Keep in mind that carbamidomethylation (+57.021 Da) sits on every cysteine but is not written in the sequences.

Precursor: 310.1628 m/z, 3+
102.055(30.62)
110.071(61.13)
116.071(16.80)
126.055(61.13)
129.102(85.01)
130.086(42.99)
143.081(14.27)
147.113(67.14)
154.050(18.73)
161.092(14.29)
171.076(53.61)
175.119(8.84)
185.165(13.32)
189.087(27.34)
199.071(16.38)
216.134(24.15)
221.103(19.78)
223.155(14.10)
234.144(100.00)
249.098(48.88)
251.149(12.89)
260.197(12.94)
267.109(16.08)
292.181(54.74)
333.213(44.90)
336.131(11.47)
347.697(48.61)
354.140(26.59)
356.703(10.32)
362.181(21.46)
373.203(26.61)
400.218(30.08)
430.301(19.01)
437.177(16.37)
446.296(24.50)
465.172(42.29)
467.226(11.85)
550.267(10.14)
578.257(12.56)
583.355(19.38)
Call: ESEHIVSK - very high, 99%
Mods: none; Theoretical neutral mass: 927.4662 Da; Explained intensity: 73%; Neutral mass: 927.467 Da; Stretches of unproven order: none
Fragment ions: 147.113 y1; 234.144 y2; 333.213 y3; 446.296 y4; 583.355 y5; 292.181 y5^2+; 356.703 y6^2+; 400.218 y7^2+; 129.102 y1-H2O; 130.086 y1-NH3; 216.134 y2-H2O; 347.697 y6-H2O^2+; 199.071 b2-H2O; 465.172 b4-H2O; 578.257 b5-H2O; 102.055 a1; 189.087 a2; 223.155 int HI-CO; 249.098 int EH-H2O; 251.149 int HI; 267.109 int EH; 336.131 int SEH-H2O; 354.140 int SEH; 467.226 int SEHI; 110.071 imm. H

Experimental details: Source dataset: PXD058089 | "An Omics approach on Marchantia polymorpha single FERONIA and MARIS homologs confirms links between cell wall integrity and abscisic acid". The sample was sourced from Marchantia polymorpha. Conditions of this sample: run type: fraction series; material: thallus with rhizoids; pooled conditions: Tak-1, Tak-2, Mpfer-1, Mpmri-1; extract: strong cation exchange fractionation; fraction: SCX fraction 6. The protein sample was treated with trypsin for digestion. Spectra from Q Exactive Plus, fragmentation method HCD.